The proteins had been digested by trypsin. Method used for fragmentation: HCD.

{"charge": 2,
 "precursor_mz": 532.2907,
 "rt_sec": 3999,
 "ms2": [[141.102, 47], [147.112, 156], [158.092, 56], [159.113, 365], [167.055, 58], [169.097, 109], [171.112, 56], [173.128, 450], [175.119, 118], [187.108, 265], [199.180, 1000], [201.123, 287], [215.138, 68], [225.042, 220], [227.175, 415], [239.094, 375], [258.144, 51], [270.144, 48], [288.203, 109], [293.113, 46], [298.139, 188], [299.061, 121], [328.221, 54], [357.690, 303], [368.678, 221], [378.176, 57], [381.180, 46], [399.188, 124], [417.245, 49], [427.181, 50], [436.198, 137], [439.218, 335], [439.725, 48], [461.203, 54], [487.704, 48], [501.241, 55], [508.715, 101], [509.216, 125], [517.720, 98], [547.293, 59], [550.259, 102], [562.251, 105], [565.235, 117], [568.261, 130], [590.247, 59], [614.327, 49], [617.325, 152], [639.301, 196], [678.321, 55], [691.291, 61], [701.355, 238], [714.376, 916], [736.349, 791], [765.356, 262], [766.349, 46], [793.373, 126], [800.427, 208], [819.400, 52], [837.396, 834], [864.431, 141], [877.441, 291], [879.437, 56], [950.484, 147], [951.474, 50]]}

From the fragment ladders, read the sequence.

The precursor has m/z 532.2907 and charge 2+, which gives a neutral mass of 1062.567 Da.

Stepping through the y ions from the C-terminus, beginning from water plus a proton (19.018):
y1 147.112: +128.094 = K
y3 439.218: +292.106 = tentatively E + Y, order unknown
y4 568.261: +129.043 = E
y5 639.301: +71.040 = A
y6 736.349: +97.048 = P
y7 837.396: +101.047 = T
y8 950.484: +113.088 = L/I
Subtracting the last y ion from MH+: 113.09 = L/I

The b ladder begins at 1.007 (a proton) and is read from the N-terminus:
b2 227.175: +226.168 = a mass that would fit L/I + L/I
b3 328.221: +101.046 = T

Result: LLTPAE[gap 292.106]K, incomplete where a mass is shown. L = Leu or Ile.

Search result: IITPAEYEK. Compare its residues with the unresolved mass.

YE accounts for the 292.106 gap (calc. 292.106).
Calculated mass 1062.560 Da; observed 1062.567 Da.

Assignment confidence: good
Fragment assignments: y1 (147.112) | a2 (199.180) | b2 (227.175) | y2-H2O (258.144) | int(TPA) (270.144) | int(PAE) (298.139) | b3 (328.221) | y6^2 (368.678) | int(TPAE) (399.188) | y3 (439.218) | int(PAEY) (461.203) | y4 (568.261) | int(PAEYE) (590.247) | y5 (639.301) | y6 (736.349) | y7 (837.396) | y8 (950.484)
Probable second peptide in the scan: SVYPAEEIR, charge 2, m/z 532.27; its peaks: y1 (175.119) | b2 (187.108) | y2 (288.203) | y3 (417.245) | y5 (617.325) | y6 (714.376) | y7 (877.441)